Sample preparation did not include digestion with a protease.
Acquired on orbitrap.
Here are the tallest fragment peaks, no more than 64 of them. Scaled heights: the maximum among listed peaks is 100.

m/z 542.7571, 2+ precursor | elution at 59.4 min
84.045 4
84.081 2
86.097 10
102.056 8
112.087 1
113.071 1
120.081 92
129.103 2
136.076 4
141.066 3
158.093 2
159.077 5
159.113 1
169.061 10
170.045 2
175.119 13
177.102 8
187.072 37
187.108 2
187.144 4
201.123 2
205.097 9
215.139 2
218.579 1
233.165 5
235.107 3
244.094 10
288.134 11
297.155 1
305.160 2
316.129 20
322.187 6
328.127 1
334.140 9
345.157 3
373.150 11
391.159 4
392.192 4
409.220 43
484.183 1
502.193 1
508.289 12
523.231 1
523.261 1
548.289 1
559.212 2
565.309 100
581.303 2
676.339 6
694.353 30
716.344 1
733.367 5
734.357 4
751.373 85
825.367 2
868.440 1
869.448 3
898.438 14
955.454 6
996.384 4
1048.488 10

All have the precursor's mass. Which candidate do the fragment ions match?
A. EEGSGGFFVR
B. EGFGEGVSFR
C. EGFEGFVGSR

B, EGFGEGVSFR. The b and y ions that match come to 2 for A, 12 for B and 7 for C.

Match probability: 99%
Peak identities:
84.05	imm(E-H2O)
102.06	a1
112.09	imm(R-NH3)
120.08	imm(F)
158.09	y1-NH3
159.08	a2
159.11	VS-CO internal
169.06	b2-H2O
175.12	y1
177.10	GF-CO internal
187.07	b2
187.11	VS internal
205.10	GF internal
235.11	SF internal
244.09	GEG internal
305.16	y2-NH3
316.13	b3-H2O
322.19	y2
334.14	b3
373.15	b4-H2O
391.16	b4
392.19	y3-NH3
409.22	y3
502.19	b5-H2O
508.29	y4
559.21	b6-H2O
565.31	y5
676.34	y6-H2O
694.35	y6
733.37	y7-H2O
751.37	y7
898.44	y8
955.45	y9